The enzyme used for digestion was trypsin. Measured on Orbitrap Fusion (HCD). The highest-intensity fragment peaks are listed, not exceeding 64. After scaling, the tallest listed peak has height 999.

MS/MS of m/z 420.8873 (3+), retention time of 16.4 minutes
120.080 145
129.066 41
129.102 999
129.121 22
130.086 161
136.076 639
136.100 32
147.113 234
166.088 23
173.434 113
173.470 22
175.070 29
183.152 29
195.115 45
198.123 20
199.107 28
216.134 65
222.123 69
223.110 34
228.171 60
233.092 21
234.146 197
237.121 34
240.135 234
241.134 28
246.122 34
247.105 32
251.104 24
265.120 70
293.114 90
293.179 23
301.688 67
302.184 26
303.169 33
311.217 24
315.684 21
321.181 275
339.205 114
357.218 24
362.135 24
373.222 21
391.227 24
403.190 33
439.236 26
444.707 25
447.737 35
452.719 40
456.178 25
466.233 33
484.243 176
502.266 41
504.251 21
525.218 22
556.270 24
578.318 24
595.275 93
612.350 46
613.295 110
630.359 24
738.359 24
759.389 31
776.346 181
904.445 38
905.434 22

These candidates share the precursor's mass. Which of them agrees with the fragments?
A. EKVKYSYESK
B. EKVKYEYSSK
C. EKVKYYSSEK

B - EKVKYEYSSK. Matches (b and y ions) = 8 for A, 10 for B and 7 for C.

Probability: 0.99
Fragment matches:
y1-H2O 129.102
y1-NH3 130.086
imm(Y) 136.076
y1 147.113
y2-H2O 216.134
YS-CO internal 223.110
KV internal 228.171
YS-H2O internal 233.092
y2 234.146
b2-H2O 240.135
YS internal 251.104
YE-CO internal 265.120
YE internal 293.114
y3-H2O 303.169
b5-H2O++ 315.684
y3 321.181
b3-H2O 339.205
b3 357.218
y7++ 452.719
YEY internal 456.178
y4-H2O 466.233
y4 484.243
y8++ 502.266
y5-H2O 595.275
y5 613.295
b5-H2O 630.359
b6-H2O 759.389
y6 776.346
y7 904.445